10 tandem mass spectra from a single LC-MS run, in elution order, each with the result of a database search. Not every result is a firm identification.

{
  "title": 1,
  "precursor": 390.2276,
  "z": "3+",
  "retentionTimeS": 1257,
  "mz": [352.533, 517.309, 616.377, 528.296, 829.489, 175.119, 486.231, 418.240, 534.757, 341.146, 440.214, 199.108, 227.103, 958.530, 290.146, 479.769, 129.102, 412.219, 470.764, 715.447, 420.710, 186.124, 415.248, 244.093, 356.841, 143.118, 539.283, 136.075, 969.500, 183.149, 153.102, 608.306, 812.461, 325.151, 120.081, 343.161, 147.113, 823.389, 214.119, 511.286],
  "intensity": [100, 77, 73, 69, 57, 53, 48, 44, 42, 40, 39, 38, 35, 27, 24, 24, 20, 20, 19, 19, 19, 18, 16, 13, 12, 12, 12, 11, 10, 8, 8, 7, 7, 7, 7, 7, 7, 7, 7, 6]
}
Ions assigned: 175.119 = y1 | 290.146 = y2 | 418.240 = y3 | 517.309 = y4 | 616.377 = y5 | 715.447 = y6 | 829.489 = y7 | 415.248 = y7++ | 958.530 = y8 | 479.769 = y8++ | 528.296 = y9++ | 352.533 = y9+++ | 812.461 = y7-NH3 | 470.764 = y8-H2O++ | 183.149 = a2 | 186.124 = int(NV-CO) | 199.108 = int(PE-CO) | 214.119 = int(NV) | 227.103 = int(PE) | 244.093 = int(EN) | 325.151 = int(ENV-H2O) | 341.146 = int(PEN) | 343.161 = int(ENV) | 440.214 = int(PENV) | 539.283 = int(PENVV)
Proposed peptide: LPENVVVKDR [99%]
Error: -0.2 ppm

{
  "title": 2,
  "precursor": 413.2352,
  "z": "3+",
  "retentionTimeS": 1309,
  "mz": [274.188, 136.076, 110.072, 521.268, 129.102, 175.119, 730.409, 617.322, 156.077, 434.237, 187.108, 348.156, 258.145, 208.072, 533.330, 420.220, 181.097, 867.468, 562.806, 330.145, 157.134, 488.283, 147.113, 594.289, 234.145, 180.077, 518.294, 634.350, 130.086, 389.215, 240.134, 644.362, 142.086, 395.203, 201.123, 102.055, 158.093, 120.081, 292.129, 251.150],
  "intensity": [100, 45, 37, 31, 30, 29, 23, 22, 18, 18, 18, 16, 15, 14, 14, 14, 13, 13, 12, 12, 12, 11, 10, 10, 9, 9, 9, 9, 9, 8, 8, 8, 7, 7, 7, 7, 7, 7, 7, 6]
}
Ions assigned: 175.119 = y1 | 274.188 = y2 | 389.215 = y3 | 488.283 = y4 | 617.322 = y5 | 730.409 = y6 | 867.468 = y7 | 434.237 = y7++ | 562.806 = y9++ | 158.093 = y1-NH3 | 157.134 = a2 | 251.150 = int(HL) | 258.145 = int(AK[Carboxymethyl]) | 395.203 = int(AK[Carboxymethyl]H) | 102.055 = E immonium | 110.072 = H immonium
Proposed peptide: LAK[Carboxymethyl]HLEVDVR [75%]

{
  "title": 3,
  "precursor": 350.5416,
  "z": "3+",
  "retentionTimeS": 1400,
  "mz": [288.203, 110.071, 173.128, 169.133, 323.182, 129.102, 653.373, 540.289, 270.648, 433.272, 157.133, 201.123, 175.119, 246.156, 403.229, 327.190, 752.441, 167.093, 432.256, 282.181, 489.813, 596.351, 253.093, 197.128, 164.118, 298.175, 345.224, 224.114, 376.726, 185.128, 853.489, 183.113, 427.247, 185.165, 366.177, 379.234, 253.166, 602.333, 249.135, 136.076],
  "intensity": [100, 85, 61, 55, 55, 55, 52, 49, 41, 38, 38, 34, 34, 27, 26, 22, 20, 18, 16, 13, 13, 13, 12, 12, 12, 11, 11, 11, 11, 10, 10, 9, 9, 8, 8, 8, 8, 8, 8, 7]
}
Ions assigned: 175.119 = y1 | 288.203 = y2 | 403.229 = y3 | 540.289 = y4 | 270.648 = y4++ | 653.373 = y5 | 327.190 = y5++ | 752.441 = y6 | 376.726 = y6++ | 853.489 = y7 | 427.247 = y7++ | 197.128 = b2 | 298.175 = b3 | 379.234 = b4-H2O | 169.133 = a2 | 173.128 = int(VT-CO) | 183.113 = int(VT-H2O) | 201.123 = int(VT) | 253.093 = int(HD) | 366.177 = int(IHD) | 110.071 = H immonium
Proposed peptide: PVTVIHDIR [99%]
Error: +0.0 ppm

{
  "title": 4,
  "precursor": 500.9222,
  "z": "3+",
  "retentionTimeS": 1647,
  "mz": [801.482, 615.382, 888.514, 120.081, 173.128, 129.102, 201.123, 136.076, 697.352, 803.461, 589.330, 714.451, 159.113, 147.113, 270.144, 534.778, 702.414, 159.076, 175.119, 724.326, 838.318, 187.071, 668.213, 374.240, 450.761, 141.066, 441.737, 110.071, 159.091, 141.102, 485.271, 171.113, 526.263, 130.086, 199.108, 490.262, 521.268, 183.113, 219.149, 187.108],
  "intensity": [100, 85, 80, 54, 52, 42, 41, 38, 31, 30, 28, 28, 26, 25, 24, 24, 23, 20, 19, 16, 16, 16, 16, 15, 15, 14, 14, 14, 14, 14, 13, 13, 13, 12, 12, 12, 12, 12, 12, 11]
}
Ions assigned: 175.119 = y1 | 697.352 = y6 | 441.737 = y7++ | 534.778 = y8++ | 187.071 = b2 | 526.263 = b9-H2O++ | 159.076 = a2 | 110.071 = H immonium | 120.081 = F immonium | 159.091 = W immonium
Proposed peptide: GEFVWK[Carbamidomethyl]GHAWAR [30%] or GEFVWKGH[Carbamidomethyl]AWAR [5%]
Same sequence; the site is what is uncertain.

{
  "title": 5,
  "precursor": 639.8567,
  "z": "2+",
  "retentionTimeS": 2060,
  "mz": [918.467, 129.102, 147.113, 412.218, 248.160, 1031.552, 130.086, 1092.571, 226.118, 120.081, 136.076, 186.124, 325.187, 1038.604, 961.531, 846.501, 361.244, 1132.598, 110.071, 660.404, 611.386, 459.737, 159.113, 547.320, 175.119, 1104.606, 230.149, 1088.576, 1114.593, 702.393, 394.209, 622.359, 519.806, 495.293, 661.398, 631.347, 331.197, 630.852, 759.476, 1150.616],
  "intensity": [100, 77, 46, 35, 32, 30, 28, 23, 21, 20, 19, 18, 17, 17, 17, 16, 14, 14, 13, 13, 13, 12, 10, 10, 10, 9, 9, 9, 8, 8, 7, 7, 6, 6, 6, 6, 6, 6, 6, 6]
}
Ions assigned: 175.119 = y1 | 547.320 = y5 | 660.404 = y6 | 759.476 = y7 | 846.501 = y8 | 961.531 = y9 | 1092.571 = y10 | 186.124 = b2
Proposed peptide: GKMDSVITALSR as its M+1 isotope [90%]

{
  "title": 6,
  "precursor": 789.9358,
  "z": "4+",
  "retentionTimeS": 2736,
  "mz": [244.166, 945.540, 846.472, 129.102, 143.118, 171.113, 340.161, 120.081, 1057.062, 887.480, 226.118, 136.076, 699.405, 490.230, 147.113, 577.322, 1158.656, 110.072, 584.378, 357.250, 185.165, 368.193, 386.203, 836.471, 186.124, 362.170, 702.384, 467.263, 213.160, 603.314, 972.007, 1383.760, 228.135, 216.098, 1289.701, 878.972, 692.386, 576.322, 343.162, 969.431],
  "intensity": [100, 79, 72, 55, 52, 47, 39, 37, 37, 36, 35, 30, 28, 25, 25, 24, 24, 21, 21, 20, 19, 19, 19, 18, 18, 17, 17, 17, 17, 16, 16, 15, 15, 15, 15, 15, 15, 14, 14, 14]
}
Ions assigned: 147.113 = y1 | 244.166 = y2 | 357.250 = y3 | 584.378 = y5 | 699.405 = y6 | 846.472 = y7 | 945.540 = y8 | 1158.656 = y10 | 1383.760 = y12 | 692.386 = y12++ | 171.113 = b2 | 386.203 = b4 | 887.480 = b16++ | 1057.062 = b19++ | 129.102 = y1-H2O | 368.193 = b4-H2O | 467.263 = b5-H2O | 878.972 = b16-NH3++ | 143.118 = a2 | 185.165 = int(VI-CO) | 213.160 = int(VI) | 216.098 = int(NT) | 226.118 = int(PQ) | 228.135 = int(VQ) | 340.161 = int(PQN) | 343.162 = int(DVQ) | 362.170 = int(VFD) | 490.230 = int(FDVQ) | 110.072 = H immonium | 120.081 = F immonium
Proposed peptide: VANTVIQTK[Carbamidomethyl]VVNHSPQPQNVVFDVQIPK [20%] or VANTVIQTKVVNH[Carbamidomethyl]SPQPQNVVFDVQIPK [15%]
Same sequence; the site is what is uncertain.

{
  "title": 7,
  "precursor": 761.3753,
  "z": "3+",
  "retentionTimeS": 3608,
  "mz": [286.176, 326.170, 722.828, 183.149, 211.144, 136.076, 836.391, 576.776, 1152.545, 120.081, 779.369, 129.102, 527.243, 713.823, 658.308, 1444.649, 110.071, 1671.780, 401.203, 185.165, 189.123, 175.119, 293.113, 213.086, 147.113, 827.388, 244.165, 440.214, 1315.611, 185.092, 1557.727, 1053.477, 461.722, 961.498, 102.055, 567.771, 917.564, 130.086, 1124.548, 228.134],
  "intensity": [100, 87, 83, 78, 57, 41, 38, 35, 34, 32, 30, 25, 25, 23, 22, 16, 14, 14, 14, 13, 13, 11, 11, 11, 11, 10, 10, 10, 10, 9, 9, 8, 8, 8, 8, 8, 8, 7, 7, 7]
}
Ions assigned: 189.123 = y2 | 286.176 = y3 | 401.203 = y4 | 461.722 = b8++ | 1053.477 = b9 | 527.243 = b9++ | 1152.545 = b10 | 576.776 = b10++ | 1315.611 = b11 | 658.308 = b11++ | 1444.649 = b12 | 722.828 = b12++ | 1557.727 = b13 | 779.369 = b13++ | 1671.780 = b14 | 836.391 = b14++ | 567.771 = b10-H2O++ | 713.823 = b12-H2O++ | 827.388 = b14-H2O++ | 102.055 = a1 | 1124.548 = a10 | 183.149 = int(PL-CO) | 185.092 = int(DP-CO) | 211.144 = int(PL) | 213.086 = int(DP) | 228.134 = int(LN) | 293.113 = int(YE) | 326.170 = int(PLD) | 440.214 = int(NPLD) | 110.071 = H immonium | 136.076 = Y immonium
Proposed peptide: EGALHREEMVYELNPLDPLG [99%]
Error: -0.4 ppm

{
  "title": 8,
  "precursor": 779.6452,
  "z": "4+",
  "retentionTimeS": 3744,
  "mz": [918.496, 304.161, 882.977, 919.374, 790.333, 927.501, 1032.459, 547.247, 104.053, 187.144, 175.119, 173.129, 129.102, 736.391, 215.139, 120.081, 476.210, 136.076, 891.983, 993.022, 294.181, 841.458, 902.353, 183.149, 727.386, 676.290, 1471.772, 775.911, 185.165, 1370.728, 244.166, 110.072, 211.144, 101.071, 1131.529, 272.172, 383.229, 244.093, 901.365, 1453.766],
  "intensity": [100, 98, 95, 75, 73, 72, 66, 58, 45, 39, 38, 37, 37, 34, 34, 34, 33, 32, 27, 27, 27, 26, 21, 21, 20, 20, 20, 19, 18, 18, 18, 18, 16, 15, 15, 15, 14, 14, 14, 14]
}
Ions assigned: 175.119 = y1 | 304.161 = y2 | 476.210 = y4 | 547.247 = y5 | 676.290 = y6 | 790.333 = y7 | 919.374 = y8 | 1032.459 = y9 | 1131.529 = y10 | 215.139 = b2 | 1370.728 = b12 | 1471.772 = b13 | 736.391 = b13++ | 841.458 = b15++ | 891.983 = b16++ | 927.501 = b17++ | 993.022 = b18++ | 901.365 = y8-H2O | 902.353 = y8-NH3 | 1453.766 = b13-H2O | 727.386 = b13-H2O++ | 775.911 = b14-H2O++ | 882.977 = b16-H2O++ | 918.496 = b17-H2O++ | 187.144 = a2 | 183.149 = int(PL-CO) | 211.144 = int(PL) | 244.093 = int(EN) | 383.229 = int(PLTA) | 101.071 = Q immonium | 104.053 = M immonium | 110.072 = H immonium
Proposed peptide: TILQMSLD[Dehydrated]HHIVTPLTAMVIENEAGDER [45%] or TILQMS[Dehydrated]LDHHIVTPLTAMVIENEAGDER [25%] or TILQMSLDHHIVT[Dehydrated]PLTAMVIENEAGDER [10%]
Same sequence; the site is what is uncertain.

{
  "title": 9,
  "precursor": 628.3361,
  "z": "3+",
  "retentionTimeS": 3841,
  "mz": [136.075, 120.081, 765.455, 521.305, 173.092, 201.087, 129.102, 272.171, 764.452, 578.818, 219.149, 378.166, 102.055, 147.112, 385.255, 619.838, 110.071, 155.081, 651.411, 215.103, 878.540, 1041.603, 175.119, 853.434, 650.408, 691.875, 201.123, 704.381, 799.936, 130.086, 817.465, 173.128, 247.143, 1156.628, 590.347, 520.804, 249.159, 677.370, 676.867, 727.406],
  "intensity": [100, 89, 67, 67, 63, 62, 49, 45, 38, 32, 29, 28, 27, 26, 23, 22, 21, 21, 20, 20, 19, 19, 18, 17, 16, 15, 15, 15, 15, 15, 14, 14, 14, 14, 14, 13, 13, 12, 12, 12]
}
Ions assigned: 147.112 = y1 | 590.347 = y6 | 727.406 = y7 | 129.102 = y1-H2O | 130.086 = y1-NH3 | 619.838 = y11-H2O++ | 102.055 = E immonium | 110.071 = H immonium
Proposed peptide: LPDSLTTWEIHGVSLSK [60%]

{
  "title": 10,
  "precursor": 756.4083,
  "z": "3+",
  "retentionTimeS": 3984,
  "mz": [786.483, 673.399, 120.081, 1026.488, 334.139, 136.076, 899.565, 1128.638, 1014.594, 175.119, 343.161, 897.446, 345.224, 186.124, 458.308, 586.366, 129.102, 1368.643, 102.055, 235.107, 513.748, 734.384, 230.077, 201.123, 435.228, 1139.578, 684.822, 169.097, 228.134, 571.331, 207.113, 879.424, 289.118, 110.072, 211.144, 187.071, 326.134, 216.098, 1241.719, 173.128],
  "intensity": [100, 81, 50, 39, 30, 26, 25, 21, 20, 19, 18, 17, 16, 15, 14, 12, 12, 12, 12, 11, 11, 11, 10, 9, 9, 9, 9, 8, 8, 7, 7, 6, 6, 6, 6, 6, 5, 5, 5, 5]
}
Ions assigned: 175.119 = y1 | 345.224 = y3 | 458.308 = y4 | 586.366 = y5 | 673.399 = y6 | 786.483 = y7 | 899.565 = y8 | 1014.594 = y9 | 1128.638 = y10 | 1241.719 = y11 | 235.107 = b2 | 734.384 = b6 | 897.446 = b7 | 1026.488 = b8 | 513.748 = b8++ | 1139.578 = b9 | 1368.643 = b11 | 684.822 = b11++ | 207.113 = a2 | 173.128 = int(SI-CO) | 201.123 = int(SI) | 216.098 = int(SQ) | 228.134 = int(LN) | 230.077 = int(ND) | 343.161 = int(LND) | 102.055 = E immonium | 120.081 = F immonium | 136.076 = Y immonium
Proposed peptide: FSIK[Carbamidomethyl]SNYELNDILSQLGIR [70%]

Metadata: Cleavage enzyme: trypsin. Mass spectrometer: Q Exactive HF-X.